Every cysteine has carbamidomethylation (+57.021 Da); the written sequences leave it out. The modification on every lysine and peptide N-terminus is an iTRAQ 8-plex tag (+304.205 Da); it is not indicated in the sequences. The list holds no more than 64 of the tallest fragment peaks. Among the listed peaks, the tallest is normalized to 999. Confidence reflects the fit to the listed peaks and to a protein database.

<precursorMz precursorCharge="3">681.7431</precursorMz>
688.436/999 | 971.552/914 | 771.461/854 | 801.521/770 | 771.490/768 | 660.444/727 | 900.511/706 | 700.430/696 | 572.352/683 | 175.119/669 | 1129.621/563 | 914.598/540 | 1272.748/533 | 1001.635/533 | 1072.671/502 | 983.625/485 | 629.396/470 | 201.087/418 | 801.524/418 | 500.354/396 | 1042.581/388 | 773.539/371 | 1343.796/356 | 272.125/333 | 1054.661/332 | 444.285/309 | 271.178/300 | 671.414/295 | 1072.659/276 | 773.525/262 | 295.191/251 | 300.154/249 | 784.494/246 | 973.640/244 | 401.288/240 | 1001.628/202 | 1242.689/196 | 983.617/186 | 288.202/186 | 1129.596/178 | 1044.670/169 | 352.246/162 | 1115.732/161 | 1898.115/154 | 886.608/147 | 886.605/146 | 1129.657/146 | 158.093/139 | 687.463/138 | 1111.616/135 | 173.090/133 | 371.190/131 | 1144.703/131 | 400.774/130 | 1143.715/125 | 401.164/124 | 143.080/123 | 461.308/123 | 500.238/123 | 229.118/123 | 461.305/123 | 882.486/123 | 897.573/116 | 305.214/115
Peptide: RQVLLSAAEAAEVILR
Match probability: 99%
Next best: n/a
PTMs: only the fixed ones
Chemical formula: C83[13C]7H159N26[15N]O26
Calculated monoisotopic mass: 2042.2155 Da
Precursor error: -3.9 ppm
Protein: T-complex protein 1 subunit beta (Cct2, P80314)
Protein positions: 501-516
Measured neutral mass: 2042.207 Da
Order taken from the database: none
Assignments: 143.08: internal-AA | 158.09: y1-NH3 | 173.09: internal-AE-CO | 175.12: y1 | 201.09: internal-AE | 229.12: internal-EV | 271.18: y2-NH3 | 272.13: internal-AAE | 288.20: y2 | 295.19: b2^2 | 300.15: internal-AEV | 305.21: tag ion | 371.19: internal-AAEV | 401.16: internal-EAAE | 401.29: y3 | 461.31: b1 | 500.35: y4 | 572.35: b8^2 | 629.40: y5 | 660.44: a3 | 671.41: b3-NH3 | 688.44: b3 | 700.43: y6 | 771.46: y7 | 773.53: a4 | 784.49: b4-NH3 | 801.52: b4 | 886.61: a5 | 897.57: b5-NH3 | 900.51: y8 | 914.60: b5 | 971.55: y9 | 973.64: a6 | 983.63: b6-H2O | 1001.64: b6 | 1042.58: y10 | 1054.66: b7-H2O | 1072.67: b7 | 1111.62: y11-H2O | 1129.62: y11 | 1143.72: b8 | 1242.69: y12 | 1272.75: b9 | 1343.80: b10

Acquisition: The specimen is from Mus musculus. The sample: material: cultured fibroblast cells; time: 24 h treatment; medium: DMEM with 10% fetal bovine serum; mixed in run: normal NIH-3T3 and Ras-transformed NIH-3T3 cells treated with vehicle (DMSO), geldanamycin, PU-H71 or pochoxime A. Enzymatic digestion was performed using trypsin. The peptides were measured on TripleTOF 5600.